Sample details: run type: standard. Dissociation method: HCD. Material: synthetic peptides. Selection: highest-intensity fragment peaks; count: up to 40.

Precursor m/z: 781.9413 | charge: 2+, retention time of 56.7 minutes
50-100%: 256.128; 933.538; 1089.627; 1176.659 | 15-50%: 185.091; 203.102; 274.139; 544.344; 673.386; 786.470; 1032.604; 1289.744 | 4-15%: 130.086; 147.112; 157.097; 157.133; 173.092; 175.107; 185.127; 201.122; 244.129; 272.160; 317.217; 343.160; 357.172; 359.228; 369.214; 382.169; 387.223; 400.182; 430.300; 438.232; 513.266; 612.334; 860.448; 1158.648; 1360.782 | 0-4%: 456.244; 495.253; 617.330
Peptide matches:
1. TTALSGVFLENLGIK (0.99)
Mods: none | Theoretical neutral mass: 1561.8716 Da | Mass error: -2.2 ppm | Explained intensity: 95% | Observed mass: 1561.868 Da | Order not shown by the fragments: G13-I14
Assignments: y1-NH3+ at 130.086, y1+ at 147.112, GV internal at 157.097, AL-CO internal at 157.133, TA internal at 173.092, a2+ at 175.107, b2-H2O+ at 185.091, AL internal at 185.127, LS internal at 201.122, b2+ at 203.102, SGV internal at 244.129, b3-H2O+ at 256.128, ALS internal at 272.160, b3+ at 274.139, y3+ at 317.217, a4+ at 359.228, b4-H2O+ at 369.214, b4+ at 387.223, y4+ at 430.300, b5-H2O+ at 456.244, b6-H2O+ at 513.266, y5+ at 544.344, b7-H2O+ at 612.334, y6+ at 673.386, y7+ at 786.470, y8+ at 933.538, y9+ at 1032.604, y10+ at 1089.627, y11-H2O+ at 1158.648, y11+ at 1176.659, y12+ at 1289.744, y13+ at 1360.782